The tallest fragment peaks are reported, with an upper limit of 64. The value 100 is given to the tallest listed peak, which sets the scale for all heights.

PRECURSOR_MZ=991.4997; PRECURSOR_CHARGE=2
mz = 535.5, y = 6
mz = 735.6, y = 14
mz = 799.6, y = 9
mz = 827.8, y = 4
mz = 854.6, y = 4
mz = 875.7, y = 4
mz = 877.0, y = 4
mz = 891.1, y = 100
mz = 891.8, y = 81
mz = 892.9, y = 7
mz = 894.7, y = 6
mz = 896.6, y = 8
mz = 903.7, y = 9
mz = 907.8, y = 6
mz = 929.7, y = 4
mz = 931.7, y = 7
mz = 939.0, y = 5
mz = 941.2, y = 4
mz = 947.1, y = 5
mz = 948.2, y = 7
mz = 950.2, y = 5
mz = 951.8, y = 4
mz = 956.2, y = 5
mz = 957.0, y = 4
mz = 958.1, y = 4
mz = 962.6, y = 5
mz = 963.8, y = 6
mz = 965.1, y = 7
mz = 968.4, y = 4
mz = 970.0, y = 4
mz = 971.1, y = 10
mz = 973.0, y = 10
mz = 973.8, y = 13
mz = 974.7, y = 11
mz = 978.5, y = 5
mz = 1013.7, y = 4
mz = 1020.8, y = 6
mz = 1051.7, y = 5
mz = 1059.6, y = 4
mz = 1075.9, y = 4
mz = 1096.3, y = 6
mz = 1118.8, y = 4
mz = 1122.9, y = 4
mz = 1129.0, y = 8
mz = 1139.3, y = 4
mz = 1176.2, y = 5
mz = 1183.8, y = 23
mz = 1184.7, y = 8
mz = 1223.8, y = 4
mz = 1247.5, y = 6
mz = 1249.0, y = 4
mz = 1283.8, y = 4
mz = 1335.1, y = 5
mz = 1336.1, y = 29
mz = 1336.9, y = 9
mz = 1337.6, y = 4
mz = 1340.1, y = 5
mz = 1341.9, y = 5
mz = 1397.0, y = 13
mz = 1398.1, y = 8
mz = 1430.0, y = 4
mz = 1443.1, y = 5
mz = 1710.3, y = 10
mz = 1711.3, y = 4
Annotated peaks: y8 at 891.8; y10 at 1183.8; y6 at 735.6; y13 at 1397.0; b8 at 799.6; y13 M+1 at 1398.1; y10 M+1 at 1184.7; y8 M+1 at 892.9; y4 at 535.5; y9 at 1020.8; y12 at 1340.1; b9 at 962.6; b14-H2O at 1430.0
Sequence: VEDEIGGVYEGVSIFNVR
P(correct): 99%
Alternative assignments: nothing close
PTMs: none
Precursor error: +2.8 ppm
Share of listed intensity explained: 32%
Backbone bonds with an ion: 7 of 17
Species: Selaginella moellendorffii

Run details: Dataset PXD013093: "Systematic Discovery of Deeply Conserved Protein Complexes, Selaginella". Source organism: Selaginella moellendorffii. Conditions of this sample: run type: fraction series; material: green tissue; extract: native protein extract, size exclusion chromatography; fraction: SEC fraction 26. Peptides were produced with trypsin as the protease. Instrument: Orbitrap Fusion Lumos. Expect fragment mass errors of up to 0.5 m/z.